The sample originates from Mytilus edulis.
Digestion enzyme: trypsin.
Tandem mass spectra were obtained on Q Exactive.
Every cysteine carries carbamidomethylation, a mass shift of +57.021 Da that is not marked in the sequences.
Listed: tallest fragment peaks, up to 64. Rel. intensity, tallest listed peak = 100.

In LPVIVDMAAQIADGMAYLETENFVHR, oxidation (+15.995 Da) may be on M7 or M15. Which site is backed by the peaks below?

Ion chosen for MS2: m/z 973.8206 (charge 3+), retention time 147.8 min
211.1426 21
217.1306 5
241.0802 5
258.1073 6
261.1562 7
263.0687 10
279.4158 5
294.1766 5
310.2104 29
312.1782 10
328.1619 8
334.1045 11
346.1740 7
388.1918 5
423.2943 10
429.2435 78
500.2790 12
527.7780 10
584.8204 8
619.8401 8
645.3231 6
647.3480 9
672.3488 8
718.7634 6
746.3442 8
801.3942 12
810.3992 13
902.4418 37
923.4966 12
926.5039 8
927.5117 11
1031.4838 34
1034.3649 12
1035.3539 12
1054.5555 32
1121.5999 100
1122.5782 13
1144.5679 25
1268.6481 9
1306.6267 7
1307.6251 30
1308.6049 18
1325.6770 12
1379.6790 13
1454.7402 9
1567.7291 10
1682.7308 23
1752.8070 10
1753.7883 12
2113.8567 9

The site that agrees with b9 at 926.5039 and b10 at 1054.5555 is M7 and not M15. The modification lies on M7, hence LPVIVDM[Oxidation]AAQIADGMAYLETENFVHR.

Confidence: confident
Identified fragments:
y2: 312.1782
y5: 672.3488
y6: 801.3942
y7: 902.4418
y8: 1031.4838
y9: 1144.5679
y10: 1307.6251
b2: 211.1426
b3: 310.2104
b4: 423.2943
b9: 926.5039
b10: 1054.5555
y12-H2O++: 746.3442
DM[Oxidation]A internal: 334.1045